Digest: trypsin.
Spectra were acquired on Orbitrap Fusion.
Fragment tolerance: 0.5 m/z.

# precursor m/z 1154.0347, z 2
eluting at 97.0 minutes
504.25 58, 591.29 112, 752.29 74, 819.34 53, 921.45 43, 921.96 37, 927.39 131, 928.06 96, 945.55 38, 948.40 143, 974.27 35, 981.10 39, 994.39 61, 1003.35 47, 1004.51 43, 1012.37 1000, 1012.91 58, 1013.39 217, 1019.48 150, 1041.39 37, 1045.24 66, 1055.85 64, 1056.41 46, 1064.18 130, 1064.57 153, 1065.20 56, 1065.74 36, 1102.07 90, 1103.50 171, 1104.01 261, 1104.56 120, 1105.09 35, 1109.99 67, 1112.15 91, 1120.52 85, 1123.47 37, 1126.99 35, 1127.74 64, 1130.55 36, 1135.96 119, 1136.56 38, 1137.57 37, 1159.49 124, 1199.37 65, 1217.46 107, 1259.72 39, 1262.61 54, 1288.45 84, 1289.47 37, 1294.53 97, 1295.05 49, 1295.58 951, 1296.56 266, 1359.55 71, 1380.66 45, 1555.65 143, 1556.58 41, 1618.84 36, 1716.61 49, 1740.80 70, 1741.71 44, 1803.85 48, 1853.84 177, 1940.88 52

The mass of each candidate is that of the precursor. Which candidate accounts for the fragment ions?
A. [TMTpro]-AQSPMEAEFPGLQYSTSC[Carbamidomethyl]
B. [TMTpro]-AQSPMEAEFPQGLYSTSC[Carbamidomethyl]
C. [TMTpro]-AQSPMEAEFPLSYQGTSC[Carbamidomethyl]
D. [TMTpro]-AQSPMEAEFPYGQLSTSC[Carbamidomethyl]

D
Ion types: b and y; matched: 14 for A, 14 for B, 13 for C and 17 for D.

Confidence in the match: 0.99
Peak labels: b2 (504.25), b3 (591.29), y7 (752.29), b5 (819.34), b6 (948.40), y9-H2O (994.39), y9 (1012.37), b7 (1019.48), a8 (1120.52), b8-H2O (1130.55), y10 (1159.49), y11 (1288.45), y11 M+1 (1289.47), b9 (1295.58), b9 M+1 (1296.56), y12 (1359.55), b11 (1555.65), b11 M+1 (1556.58), y15 (1716.61), b13 (1740.80), b13 M+1 (1741.71), y16 (1803.85), b14 (1853.84), b15 (1940.88)